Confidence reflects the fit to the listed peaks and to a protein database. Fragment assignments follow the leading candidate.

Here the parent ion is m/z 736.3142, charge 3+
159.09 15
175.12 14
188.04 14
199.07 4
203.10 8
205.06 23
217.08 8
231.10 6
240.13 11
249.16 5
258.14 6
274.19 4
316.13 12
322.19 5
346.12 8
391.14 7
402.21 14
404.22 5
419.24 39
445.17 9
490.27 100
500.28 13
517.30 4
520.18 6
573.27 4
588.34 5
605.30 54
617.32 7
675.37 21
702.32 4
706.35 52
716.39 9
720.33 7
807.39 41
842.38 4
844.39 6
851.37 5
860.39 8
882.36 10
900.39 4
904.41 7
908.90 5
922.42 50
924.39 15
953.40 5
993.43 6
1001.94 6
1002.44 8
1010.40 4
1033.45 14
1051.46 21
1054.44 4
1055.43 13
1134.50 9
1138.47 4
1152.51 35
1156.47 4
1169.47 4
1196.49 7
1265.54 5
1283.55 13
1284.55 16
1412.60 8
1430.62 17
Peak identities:
175.12	y1 +R
322.19	y2 +F
419.24	y3 +P
490.27	y4 +A
605.30	y5 +D
706.35	y6 +T
807.39	y7 +T
922.42	y8 +D
1051.46	y9 +E
1152.51	y10 +T
1283.55	y11 +M
1430.62	y12 +F
844.39	y14²⁺ +EK
908.90	y15²⁺ +E
1001.94	y16²⁺ +W
205.06	b2 +GM(+15.99)
391.14	b3 +W
520.18	b4 +E
924.39	b7 +EKF
1055.43	b8 +M
1156.47	b9 +T
402.21	y3-NH3
904.41	y8-H2O
1033.45	y9-H2O
1134.50	y10-H2O
1265.54	y11-H2O
1412.60	y12-H2O
900.39	y15-NH3²⁺
993.43	y16-NH3²⁺
860.39	b7-CH4SO
1138.47	b9-H2O
199.07	internal-DT-H2O
203.10	internal-TT
217.08	internal-DT
231.10	internal-TE
240.13	internal-EK-H2O
258.14	internal-EK
316.13	internal-WE
346.12	internal-TED
445.17	internal-WEE
573.27	internal-WEEK
159.09	W immonium
1002.44	y16²⁺ M+1
1284.55	y11 M+1
Hits:
1) GM(+15.99)WEEKFMTEDTTDAPFR (prob. 99%)
PTMs: oxidation on M2; Elemental formula: C96H139N23O33S2; Calculated monoisotopic mass: 2205.9347 Da; Error: -6.3 ppm; Explained intensity: 84%; Cleavages seen: 15 of 17; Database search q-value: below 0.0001; Protein match: Leukocyte elastase inhibitor A (Serpinb1a, Q9D154); Measured neutral mass: 2205.921 Da

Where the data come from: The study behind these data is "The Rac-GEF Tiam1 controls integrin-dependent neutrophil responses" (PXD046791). Species of origin: Mus musculus. Conditions of this sample: material: neutrophils; treatment: fMLP; bait GST-Rac1-G15A; extract: GST-Rac1-G15A pull-down, high-pH reversed-phase fractions. Proteolysis was carried out with trypsin. The instrument in this experiment was Orbitrap Fusion Lumos; ions were fragmented by HCD.